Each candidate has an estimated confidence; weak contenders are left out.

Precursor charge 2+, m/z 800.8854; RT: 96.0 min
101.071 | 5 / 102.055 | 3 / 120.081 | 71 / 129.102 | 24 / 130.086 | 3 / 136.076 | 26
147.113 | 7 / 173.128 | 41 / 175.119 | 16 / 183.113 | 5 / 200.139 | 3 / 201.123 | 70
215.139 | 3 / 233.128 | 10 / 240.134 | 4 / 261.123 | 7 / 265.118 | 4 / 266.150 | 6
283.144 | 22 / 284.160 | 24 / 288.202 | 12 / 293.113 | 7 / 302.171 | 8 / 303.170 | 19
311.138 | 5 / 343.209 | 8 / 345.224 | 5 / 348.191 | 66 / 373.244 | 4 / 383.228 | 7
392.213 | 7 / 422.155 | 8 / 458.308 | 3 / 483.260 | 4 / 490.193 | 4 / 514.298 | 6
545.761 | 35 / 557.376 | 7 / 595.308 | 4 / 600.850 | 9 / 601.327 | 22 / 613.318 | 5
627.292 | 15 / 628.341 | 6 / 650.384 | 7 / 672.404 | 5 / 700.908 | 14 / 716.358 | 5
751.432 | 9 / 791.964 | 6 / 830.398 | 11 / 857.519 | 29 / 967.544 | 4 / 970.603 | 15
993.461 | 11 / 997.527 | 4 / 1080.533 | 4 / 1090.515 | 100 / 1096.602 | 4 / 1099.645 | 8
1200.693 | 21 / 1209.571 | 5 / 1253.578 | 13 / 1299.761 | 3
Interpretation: SLFYPYNDSPELR
Estimated confidence: 0.99
Competing matches: -
Mods: none | Molecular formula: C74H105N17O23 | Share of listed intensity explained: 63% | Species: Homo sapiens | Precursor neutral mass: 1599.756 Da
Explained peaks: 102.055 = immonium E; 120.081 = immonium F; 136.076 = immonium Y; 173.128 = a2; 175.119 = y1; 183.113 = b2-H2O; 201.123 = b2; 233.128 = internal YP-CO; 261.123 = internal YP; 283.144 = internal FY-CO; 288.202 = y2; 311.138 = internal FY; 348.191 = b3; 490.193 = internal PYND; 514.298 = y4; 545.761 = y9^2; 601.327 = y5; 627.292 = y10^2; 716.358 = y6; 830.398 = y7; 993.461 = y8; 1090.515 = y9; 1253.578 = y10

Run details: The material is from Homo sapiens. Conditions of this sample: method: strong cation exchange fractionation; extract: strong cation exchange peptide fraction; fraction: SCX fraction 5. Proteolysis was carried out with trypsin. Fragmentation method: HCD.